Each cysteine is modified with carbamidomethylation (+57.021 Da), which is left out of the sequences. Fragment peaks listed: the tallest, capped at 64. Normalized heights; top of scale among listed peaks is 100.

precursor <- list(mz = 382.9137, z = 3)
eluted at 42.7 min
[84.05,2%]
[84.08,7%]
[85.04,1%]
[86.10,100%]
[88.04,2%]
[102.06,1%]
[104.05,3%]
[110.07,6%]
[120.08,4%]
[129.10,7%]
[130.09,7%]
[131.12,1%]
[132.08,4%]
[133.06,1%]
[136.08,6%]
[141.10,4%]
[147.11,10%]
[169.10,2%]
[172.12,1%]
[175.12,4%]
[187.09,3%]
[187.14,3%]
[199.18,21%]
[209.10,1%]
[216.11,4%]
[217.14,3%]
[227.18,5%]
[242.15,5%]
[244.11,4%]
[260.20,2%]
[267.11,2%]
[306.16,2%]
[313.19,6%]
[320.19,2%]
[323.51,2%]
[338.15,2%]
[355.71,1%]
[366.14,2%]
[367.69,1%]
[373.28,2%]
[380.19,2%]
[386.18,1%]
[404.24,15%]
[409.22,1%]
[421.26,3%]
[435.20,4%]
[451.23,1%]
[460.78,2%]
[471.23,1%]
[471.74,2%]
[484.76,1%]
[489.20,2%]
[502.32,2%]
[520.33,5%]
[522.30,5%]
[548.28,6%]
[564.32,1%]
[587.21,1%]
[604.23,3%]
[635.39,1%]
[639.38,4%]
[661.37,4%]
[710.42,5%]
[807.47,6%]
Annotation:
- 147.11: y1 +K
- 260.20: y2 +L
- 373.28: y3 +L
- 187.14: y3^2
- 502.32: y4 +E
- 639.38: y5 +H
- 320.19: y5^2
- 710.42: y6 +A
- 355.71: y6^2
- 807.47: y7 +P
- 404.24: y7^2
- 460.78: y8^2 +L
- 227.18: b2 +LL
- 129.10: y1-18
- 130.09: y1-17
- 199.18: a2
- 141.10: internal PA-28
- 169.10: internal PA
- 209.10: internal AH
- 267.11: internal HE
- 306.16: internal PAH
- 338.15: internal AHE
- 380.19: internal HEL
- 435.20: internal PAHE
- 451.23: internal AHEL
- 548.28: internal PAHEL
- 661.37: internal PAHELL
- 84.05: imm. E-18
- 84.08: imm. K-17
- 86.10: imm. L/I
- 102.06: imm. E
- 110.07: imm. H
What it could be:
1. LLLPAHELLK (strong, 90%)
2. SIISM[Oxidation]IILLK (very weak, 5%)
Elemental formula: C55H95N13O13; Calculated monoisotopic mass: 1145.7172 Da; Precursor mass error: +1.8 ppm; Residues whose order the peaks leave open: none

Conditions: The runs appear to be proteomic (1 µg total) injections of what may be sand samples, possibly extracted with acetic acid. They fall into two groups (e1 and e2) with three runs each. Protease: trypsin. Peptide fragmentation: HCD.